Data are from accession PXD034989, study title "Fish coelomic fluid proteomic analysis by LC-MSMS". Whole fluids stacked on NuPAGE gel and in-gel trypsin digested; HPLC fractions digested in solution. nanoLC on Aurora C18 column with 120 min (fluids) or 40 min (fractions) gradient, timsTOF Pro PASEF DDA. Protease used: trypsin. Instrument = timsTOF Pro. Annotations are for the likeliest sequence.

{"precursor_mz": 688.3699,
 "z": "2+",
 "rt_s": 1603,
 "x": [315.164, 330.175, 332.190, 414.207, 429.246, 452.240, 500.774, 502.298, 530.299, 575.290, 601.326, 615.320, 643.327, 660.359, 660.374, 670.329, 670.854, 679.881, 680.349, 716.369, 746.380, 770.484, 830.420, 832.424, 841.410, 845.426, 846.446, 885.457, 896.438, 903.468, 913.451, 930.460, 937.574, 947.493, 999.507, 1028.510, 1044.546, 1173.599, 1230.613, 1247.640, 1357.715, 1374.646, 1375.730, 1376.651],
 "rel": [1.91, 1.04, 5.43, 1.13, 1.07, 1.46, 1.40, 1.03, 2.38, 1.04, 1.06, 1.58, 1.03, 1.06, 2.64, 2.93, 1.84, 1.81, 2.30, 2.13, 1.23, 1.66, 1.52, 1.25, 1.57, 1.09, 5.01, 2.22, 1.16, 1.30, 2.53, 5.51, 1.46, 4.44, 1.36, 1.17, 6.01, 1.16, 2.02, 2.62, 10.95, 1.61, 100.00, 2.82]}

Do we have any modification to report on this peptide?
Negative.

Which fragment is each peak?
y3 +QGK 332.190; y6 +NTL 660.374; y7 +W 846.446; y8 +T 947.493; y12 1247.640; b4 330.175; b5 +V 429.246; b6 +T 530.299; b7 +W 716.369; b8 +N 830.420; b10 +TL 1044.546; b12^2 +QG 615.320; y3-17 315.164; y8-17 930.460; y11-17 1173.599; y12-17 1230.613; b9-18 913.451; a6 502.298; prec 1375.730

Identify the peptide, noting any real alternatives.
* KGSGVTWNTLQGK (99%)